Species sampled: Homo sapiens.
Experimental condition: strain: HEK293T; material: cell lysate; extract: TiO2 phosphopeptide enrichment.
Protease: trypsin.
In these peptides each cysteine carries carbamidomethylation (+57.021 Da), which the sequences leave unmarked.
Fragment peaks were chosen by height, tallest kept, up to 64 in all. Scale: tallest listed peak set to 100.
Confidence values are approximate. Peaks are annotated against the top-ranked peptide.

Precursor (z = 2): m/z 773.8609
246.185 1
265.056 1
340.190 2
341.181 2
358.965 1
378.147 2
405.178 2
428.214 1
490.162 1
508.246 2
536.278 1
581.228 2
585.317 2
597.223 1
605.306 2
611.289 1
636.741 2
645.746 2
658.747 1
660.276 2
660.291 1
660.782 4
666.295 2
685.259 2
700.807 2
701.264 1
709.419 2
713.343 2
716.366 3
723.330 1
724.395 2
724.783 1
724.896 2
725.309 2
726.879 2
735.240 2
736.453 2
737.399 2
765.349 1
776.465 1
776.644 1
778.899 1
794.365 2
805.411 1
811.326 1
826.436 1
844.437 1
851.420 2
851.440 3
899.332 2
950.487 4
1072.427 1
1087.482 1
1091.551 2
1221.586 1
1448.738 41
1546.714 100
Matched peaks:
y5	597.223
y7 +DV	811.326
y11++	660.276
b7	851.420
b8 +V	950.487
b12++	700.807
y3-H2O	341.181
y4-H3PO4	428.214
y7-H3PO4	713.343
y8-H3PO4	826.436
y11-H3PO4	1221.586
y11-H3PO4++	611.289
b3-NH3	340.190
b5-H2O	605.306
prec-NH3++	765.349
prec	1546.714
Leading candidate: VKEEHLDVAS[Phospho]PDK (probable)
Modifications: phosphorylation on S10
Elemental formula: C63H104N17O26P
Calculated monoisotopic mass: 1545.7076 Da
From protein: Lethal(3)malignant brain tumor-like protein 2 (L3MBTL2, Q969R5)
Neutral mass: 1545.707 Da